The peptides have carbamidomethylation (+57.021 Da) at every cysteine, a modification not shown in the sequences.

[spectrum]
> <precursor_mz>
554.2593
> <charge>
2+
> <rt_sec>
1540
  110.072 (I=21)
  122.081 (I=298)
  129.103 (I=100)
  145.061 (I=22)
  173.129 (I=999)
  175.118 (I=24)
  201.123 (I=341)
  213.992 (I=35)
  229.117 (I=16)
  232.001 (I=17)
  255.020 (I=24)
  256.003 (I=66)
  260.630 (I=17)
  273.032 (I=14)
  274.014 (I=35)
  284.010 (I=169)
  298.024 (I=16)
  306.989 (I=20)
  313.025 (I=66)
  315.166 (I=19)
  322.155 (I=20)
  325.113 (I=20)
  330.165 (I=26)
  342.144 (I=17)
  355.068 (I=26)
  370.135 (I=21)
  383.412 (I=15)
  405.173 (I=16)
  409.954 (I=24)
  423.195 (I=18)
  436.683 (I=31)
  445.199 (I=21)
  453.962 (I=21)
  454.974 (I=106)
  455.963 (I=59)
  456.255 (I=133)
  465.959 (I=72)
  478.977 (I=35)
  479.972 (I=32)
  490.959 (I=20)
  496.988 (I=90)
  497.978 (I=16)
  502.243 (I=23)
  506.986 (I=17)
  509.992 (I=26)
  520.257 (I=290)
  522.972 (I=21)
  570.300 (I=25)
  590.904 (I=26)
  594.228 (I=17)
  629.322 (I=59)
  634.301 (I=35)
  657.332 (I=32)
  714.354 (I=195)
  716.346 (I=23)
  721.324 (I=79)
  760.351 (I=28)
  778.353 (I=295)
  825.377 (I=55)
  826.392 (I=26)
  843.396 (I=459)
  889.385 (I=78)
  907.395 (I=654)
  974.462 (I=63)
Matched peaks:
  145.061 internal GS
  173.129 a2+
  175.118 y1+
  201.123 b2+
  229.117 internal VE
  322.155 y2+
  330.165 b3+
  423.195 y3+
  445.199 y8-H2O++
  456.255 y4-CH4SO+
  502.243 y4-H2O+
  520.257 y4+
  570.300 y5-CH4SO+
  634.301 y5+
  657.332 y6-CH4SO+
  714.354 y7-CH4SO+
  721.324 y6+
  760.351 y7-H2O+
  778.353 y7+
  843.396 y8-CH4SO+
  889.385 y8-H2O+
  907.395 y8+
First choice: TVEGSNPTM[Oxidation]R
Assignment confidence: confident, 99%
Next best: none in contention
Modified residues: oxidation on M9; Elemental formula: C43H74N14O18S; Theoretical neutral mass: 1106.5026 Da; Precursor error: +1.3 ppm; Matched intensity: 67%; Cleavages seen: 8 of 9; Protein: Mitochondrial carrier protein SCaMC-3L (SLC25A41, Q8N5S1); Protein's organism: Homo sapiens; Residues the ladder does not order: T1-V2

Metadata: The biological source of the sample is Homo sapiens. For these spectra the fragmentation method was HCD.